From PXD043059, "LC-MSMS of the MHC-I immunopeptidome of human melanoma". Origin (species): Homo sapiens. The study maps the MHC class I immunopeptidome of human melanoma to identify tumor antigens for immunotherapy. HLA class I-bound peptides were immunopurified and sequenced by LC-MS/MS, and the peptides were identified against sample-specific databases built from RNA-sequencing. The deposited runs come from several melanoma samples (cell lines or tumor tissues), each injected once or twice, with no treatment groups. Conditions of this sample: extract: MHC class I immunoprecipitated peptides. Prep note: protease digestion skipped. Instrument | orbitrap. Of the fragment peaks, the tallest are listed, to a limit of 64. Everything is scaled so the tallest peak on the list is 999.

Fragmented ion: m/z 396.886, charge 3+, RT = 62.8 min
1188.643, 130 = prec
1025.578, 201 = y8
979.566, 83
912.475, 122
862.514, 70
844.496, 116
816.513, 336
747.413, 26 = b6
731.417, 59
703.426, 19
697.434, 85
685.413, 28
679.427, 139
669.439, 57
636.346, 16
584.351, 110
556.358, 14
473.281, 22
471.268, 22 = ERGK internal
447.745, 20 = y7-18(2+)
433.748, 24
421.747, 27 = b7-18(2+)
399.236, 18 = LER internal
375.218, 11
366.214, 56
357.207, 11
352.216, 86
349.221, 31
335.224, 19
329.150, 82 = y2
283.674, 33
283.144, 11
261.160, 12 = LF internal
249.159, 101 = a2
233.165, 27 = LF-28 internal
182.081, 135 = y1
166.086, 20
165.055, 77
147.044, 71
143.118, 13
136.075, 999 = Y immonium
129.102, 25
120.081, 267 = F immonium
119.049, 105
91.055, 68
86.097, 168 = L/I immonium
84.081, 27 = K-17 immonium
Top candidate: YLERGKLFY
ID confidence: near certain, 98%
Formula: C58H85N13O14
Intensity explained: 54%
Bonds covered: 4 of 8
From protein: PAS domain-containing serine/threonine-protein kinase (PASK, Q96RG2)
Location: 1152-1160
Taxon: Homo sapiens
Precursor neutral mass: 1187.636 Da
Stretches of unproven order: L2-K6